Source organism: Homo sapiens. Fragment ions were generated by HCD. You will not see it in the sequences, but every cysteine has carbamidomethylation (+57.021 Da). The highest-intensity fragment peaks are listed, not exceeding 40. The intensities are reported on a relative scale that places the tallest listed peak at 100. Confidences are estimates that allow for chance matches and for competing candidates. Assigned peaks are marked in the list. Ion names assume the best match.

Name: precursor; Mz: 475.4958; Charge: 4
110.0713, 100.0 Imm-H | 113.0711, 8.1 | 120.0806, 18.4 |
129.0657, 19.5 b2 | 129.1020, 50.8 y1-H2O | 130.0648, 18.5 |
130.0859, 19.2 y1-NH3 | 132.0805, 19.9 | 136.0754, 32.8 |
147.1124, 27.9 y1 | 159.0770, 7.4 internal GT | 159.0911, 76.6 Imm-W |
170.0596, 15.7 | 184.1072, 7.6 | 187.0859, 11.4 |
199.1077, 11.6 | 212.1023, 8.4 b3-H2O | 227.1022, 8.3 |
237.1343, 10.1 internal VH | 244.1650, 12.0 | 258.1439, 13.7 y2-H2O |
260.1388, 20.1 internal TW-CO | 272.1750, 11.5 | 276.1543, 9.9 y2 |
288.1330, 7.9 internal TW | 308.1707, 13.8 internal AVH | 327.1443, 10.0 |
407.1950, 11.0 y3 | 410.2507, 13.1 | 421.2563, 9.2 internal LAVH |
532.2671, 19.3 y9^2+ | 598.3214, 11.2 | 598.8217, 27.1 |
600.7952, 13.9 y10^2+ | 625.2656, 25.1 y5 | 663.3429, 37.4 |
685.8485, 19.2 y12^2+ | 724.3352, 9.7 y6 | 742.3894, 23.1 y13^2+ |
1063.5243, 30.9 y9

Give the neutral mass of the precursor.
1897.954 Da, the result of (m/z minus 1.00728) times 4.

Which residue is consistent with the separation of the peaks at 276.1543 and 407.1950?
The separation is 131.0407, consistent with methionine (M) at residue mass 131.0405.

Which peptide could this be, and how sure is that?
#1 AGTWLAVHPNKVSMMEK | 99%

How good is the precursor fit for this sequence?
Calculated m/z: 475.4958; error: -0.1 ppm.

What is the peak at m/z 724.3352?
m/z 724.3352, ion y6, the last 6 residues (VSMMEK), charge 1+.